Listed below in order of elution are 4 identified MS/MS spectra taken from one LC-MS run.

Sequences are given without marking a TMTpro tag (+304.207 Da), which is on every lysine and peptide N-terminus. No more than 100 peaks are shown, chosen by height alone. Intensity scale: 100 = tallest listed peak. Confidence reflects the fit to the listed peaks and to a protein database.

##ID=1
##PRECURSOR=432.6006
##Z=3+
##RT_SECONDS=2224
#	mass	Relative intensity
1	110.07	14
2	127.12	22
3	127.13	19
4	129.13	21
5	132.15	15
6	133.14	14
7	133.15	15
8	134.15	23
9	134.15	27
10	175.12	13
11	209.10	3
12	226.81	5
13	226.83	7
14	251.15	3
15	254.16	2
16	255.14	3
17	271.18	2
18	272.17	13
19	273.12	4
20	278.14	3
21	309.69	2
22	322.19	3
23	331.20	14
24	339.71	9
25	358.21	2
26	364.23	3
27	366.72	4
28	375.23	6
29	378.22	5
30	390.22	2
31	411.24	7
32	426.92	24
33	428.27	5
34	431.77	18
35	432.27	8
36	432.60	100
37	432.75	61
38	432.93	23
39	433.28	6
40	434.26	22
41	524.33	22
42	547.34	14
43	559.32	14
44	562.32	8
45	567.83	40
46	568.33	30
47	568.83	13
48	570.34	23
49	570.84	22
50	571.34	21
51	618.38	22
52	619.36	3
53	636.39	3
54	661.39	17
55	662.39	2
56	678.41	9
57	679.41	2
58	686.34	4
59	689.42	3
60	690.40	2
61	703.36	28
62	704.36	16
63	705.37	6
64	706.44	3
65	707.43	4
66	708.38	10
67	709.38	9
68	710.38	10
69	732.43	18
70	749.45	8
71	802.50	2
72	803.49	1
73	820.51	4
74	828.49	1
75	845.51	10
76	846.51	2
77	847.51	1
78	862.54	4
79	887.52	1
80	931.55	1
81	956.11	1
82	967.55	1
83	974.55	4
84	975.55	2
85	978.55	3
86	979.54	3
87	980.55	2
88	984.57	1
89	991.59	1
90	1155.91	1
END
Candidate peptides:
1. EIAHLRPR: firm
Matched intensity: 57%; Bond coverage: 7 of 7; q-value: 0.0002; Source protein: Asparagine--tRNA ligase (asnS, Q6MP15); Order taken from the database: none
Peak annotations: 432.60 [parent+++], 134.15 [reporter ion], 426.92 [parent-NH3+++], 432.93 [parent+++ M+1], 134.15 [reporter ion], 127.12 [reporter ion], 618.38 [b3], 524.33 [y4-NH3], 434.26 [b1], 129.13 [reporter ion], 127.13 [reporter ion], 732.43 [y6-NH3], 661.39 [y5-NH3], 133.15 [reporter ion], 132.15 [reporter ion], 110.07 [Imm-H], 547.34 [b2], 331.20 [y5-NH3++], 133.14 [reporter ion], 272.17 [y2], 175.12 [y1], 845.51 [y7-NH3], 339.71 [y5++], 678.41 [y5], 749.45 [y6], 411.24 [y3-NH3], 375.23 [y6++], 378.22 [b4++], 428.27 [y3], 862.54 [y7], 366.72 [y6-NH3++], 255.14 [y2-NH3], 322.19 [int(IAH)], 209.10 [int(AH)], 251.15 [int(HL)], 679.41 [y5 M+1], 662.39 [y5-NH3 M+1], 254.16 [y2-H2O], 846.51 [y7-NH3 M+1], 271.18 [y4++], 847.51 [y7-NH3 M+2]

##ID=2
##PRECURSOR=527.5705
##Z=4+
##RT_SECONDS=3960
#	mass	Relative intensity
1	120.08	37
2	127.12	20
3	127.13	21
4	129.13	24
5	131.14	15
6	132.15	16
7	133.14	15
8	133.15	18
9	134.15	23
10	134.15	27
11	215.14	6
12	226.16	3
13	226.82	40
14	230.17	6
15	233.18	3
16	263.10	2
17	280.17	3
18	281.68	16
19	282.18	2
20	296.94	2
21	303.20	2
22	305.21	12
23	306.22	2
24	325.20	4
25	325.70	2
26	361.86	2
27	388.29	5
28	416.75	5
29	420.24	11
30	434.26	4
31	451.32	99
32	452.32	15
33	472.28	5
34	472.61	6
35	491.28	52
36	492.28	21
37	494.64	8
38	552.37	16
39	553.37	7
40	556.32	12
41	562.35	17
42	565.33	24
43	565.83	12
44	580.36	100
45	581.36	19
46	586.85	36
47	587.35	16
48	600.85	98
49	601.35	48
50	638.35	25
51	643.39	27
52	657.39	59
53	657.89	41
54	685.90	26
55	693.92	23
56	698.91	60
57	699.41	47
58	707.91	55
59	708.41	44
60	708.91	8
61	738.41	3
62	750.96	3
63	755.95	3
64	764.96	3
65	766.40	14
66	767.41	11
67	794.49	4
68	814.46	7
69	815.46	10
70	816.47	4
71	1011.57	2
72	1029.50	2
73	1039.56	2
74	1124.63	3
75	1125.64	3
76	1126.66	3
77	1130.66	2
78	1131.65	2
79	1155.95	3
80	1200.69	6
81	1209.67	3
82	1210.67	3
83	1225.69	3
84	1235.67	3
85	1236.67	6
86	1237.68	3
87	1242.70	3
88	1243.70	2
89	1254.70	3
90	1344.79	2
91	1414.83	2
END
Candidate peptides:
1. EIERPVTALTIEK: firm
Matched intensity: 68%; Bond coverage: 8 of 12; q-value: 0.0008; Source protein: Branched-chain amino acid transport system substrate-binding protein (livJ, Q6MGQ1); Order taken from the database: I2-R4, P5-T7
Peak annotations: 580.36 [y2], 451.32 [y1], 600.85 [b8++], 698.91 [b10-H2O++], 657.39 [b9++], 707.91 [b10++], 601.35 [b8++ M+1], 699.41 [b10-H2O++ M+1], 708.41 [b10++ M+1], 657.89 [b9++ M+1], 134.15 [reporter ion], 565.33 [b7++], 129.13 [reporter ion], 134.15 [reporter ion], 127.13 [reporter ion], 127.12 [reporter ion], 581.36 [y2 M+1], 133.15 [reporter ion], 562.35 [y2-H2O], 281.68 [y2-H2O++], 132.15 [reporter ion], 133.14 [reporter ion], 452.32 [y1 M+1], 131.14 [reporter ion], 305.21 [tag ion], 556.32 [b7-H2O++], 565.83 [b7++ M+1], 815.46 [b4-NH3], 708.91 [b10++ M+2], 215.14 [int(LT)], 1200.69 [b8], 416.75 [b4++], 434.26 [b1], 794.49 [y4], 816.47 [b4-NH3 M+1], 226.16 [y1++], 282.18 [y2-H2O++ M+1], 1414.83 [b10], 1011.57 [b6-NH3], 306.22 [tag ion M+1]

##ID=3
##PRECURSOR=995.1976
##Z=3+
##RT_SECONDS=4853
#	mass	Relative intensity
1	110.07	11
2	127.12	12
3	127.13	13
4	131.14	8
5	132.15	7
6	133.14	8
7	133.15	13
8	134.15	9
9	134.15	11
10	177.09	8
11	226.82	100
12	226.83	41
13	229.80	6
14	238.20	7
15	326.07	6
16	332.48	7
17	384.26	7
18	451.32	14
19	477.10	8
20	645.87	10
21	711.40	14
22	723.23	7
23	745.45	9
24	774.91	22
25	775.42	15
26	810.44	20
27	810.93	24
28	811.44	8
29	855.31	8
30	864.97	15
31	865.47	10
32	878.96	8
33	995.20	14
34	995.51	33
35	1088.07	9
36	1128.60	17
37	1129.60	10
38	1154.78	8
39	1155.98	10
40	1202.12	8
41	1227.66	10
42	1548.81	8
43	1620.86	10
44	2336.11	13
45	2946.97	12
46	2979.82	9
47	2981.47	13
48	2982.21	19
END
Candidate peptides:
1. LRPETEIFEEAHVGNFVEMK: good
Matched intensity: 43%; Bond coverage: 7 of 19; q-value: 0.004; Source protein: Bifunctional protein GlmU (glmU, Q6MHV9); Order taken from the database: L1-F8, G14-V17, E18-M19
Peak annotations: 810.93 [b11++ M+1], 774.91 [b10++], 810.44 [b11++], 1128.60 [y7], 775.42 [b10++ M+1], 711.40 [y3], 995.20 [parent+++], 451.32 [y1], 127.13 [reporter ion], 133.15 [reporter ion], 127.12 [reporter ion], 134.15 [reporter ion], 110.07 [Imm-H], 1227.66 [y8], 1129.60 [y7 M+1], 645.87 [b8++], 134.15 [reporter ion], 811.44 [b11++ M+2], 1548.81 [b10], 133.14 [reporter ion], 878.96 [b12++], 131.14 [reporter ion], 132.15 [reporter ion]

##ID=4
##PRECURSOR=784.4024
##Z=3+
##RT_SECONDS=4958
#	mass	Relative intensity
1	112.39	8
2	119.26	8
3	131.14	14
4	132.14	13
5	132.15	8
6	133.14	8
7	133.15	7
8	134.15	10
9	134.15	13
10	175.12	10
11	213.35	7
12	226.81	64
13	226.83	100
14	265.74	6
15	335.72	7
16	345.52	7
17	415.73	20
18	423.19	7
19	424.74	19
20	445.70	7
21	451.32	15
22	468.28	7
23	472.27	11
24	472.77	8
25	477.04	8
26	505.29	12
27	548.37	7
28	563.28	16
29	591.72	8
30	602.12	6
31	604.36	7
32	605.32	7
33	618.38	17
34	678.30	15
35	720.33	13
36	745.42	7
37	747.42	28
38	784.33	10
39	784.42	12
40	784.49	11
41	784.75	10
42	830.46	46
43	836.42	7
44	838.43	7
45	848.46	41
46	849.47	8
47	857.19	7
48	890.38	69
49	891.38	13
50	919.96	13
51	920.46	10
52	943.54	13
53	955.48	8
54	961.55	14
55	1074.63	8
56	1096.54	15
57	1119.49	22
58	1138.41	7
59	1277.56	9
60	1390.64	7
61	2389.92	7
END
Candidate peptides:
1. EALETILSATQPDDSDSVR: firm
Matched intensity: 47%; Bond coverage: 11 of 18; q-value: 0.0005; Source protein: ATP-dependent RNA helicase (deaD, Q6MN50); Order taken from the database: E1-A2, S8-A9, T10-Q11, P12-D13, S15-V18
Peak annotations: 890.38 [y8], 830.46 [b5-H2O], 848.46 [b5], 747.42 [b4], 1119.49 [y10], 618.38 [b3], 563.28 [y5], 678.30 [y6], 131.14 [reporter ion], 961.55 [b6], 891.38 [y8 M+1], 132.14 [reporter ion], 943.54 [b6-H2O], 134.15 [reporter ion], 505.29 [b2], 175.12 [y1], 134.15 [reporter ion], 1277.56 [y12], 132.15 [reporter ion], 1074.63 [b7], 849.47 [b5 M+1], 133.14 [reporter ion], 445.70 [y8++], 1390.64 [y13], 133.15 [reporter ion]

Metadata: The sample was obtained from Bdellovibrio bacteriovorus HD100. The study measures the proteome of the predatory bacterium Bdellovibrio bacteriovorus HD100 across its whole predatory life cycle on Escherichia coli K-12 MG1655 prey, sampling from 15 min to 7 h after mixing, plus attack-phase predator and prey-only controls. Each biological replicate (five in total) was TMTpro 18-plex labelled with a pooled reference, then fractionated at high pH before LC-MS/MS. Recorded for this sample: strain: HD100 and K-12 MG1655; material: cell pellet; genotype: wild type; medium: Ca/HEPES buffer. Enzyme: trypsin. The instrument in this experiment was Orbitrap Fusion Lumos.